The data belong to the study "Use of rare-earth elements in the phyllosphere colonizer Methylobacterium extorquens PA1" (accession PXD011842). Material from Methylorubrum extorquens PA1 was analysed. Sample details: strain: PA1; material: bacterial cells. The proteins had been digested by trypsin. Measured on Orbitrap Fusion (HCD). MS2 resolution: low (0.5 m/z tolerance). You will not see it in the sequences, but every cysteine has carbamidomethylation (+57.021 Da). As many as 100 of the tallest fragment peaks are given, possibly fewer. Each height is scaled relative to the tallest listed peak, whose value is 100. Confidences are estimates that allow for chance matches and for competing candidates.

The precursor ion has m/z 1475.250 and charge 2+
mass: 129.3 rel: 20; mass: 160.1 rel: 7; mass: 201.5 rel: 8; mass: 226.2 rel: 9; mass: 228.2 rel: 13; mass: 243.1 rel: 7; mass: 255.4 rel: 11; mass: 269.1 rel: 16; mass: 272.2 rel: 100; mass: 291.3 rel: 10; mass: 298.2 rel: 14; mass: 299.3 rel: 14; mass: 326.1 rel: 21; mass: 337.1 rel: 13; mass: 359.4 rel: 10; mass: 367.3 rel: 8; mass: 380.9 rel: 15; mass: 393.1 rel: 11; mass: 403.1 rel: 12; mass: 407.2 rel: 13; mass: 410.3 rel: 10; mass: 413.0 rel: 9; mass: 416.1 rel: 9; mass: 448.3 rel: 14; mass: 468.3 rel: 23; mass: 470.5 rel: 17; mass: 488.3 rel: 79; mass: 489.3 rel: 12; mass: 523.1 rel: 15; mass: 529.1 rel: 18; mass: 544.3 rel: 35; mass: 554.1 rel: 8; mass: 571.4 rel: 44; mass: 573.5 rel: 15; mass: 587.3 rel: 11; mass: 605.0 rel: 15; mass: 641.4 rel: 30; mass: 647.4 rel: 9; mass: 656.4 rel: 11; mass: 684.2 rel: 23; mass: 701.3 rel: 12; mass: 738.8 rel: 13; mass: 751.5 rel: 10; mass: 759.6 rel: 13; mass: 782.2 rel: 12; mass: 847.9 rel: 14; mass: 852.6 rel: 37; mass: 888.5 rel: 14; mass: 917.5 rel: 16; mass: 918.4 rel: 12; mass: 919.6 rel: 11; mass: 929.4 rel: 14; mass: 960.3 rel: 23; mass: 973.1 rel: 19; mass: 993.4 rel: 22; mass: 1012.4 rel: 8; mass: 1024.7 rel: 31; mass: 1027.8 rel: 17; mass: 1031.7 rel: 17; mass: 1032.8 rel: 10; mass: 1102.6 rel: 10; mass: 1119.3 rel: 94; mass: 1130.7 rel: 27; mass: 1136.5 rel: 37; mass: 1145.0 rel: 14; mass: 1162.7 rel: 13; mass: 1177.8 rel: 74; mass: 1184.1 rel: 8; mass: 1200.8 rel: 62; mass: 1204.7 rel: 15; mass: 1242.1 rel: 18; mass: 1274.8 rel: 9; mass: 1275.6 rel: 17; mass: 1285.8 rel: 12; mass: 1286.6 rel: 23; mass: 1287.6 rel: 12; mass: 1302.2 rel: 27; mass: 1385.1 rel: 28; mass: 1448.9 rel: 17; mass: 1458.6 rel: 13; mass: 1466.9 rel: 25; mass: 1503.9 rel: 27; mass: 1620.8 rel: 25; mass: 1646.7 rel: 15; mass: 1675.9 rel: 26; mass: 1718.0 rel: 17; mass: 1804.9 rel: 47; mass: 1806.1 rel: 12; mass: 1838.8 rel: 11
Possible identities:
  MKLDITTLDGGSAGSVELNEAIYGLEPR: probable, 90%
PTMs: none; Explained intensity: 28%; Bond coverage: 8 of 27; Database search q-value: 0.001; Taxon: Methylorubrum extorquens; Residues whose order the peaks leave open: M1-D4, I5-D9, G14-E17, L18-Y23, G24-E26, P27-R28
Fragment matches: b2-NH3 (243.1); y2 (272.2); b4 (488.3); b4 M+1 (489.3); y5 (571.4); a5 (573.5); a8 (888.5); y19^2 (960.3); b9 (1031.7); b9 M+1 (1032.8); a12 (1204.7); y11 (1274.8); b13-NH3 (1286.6); b13-NH3 M+1 (1287.6); y15 (1646.7); b17 (1675.9); y16 (1718.0); y17 (1804.9); y17 M+1 (1806.1)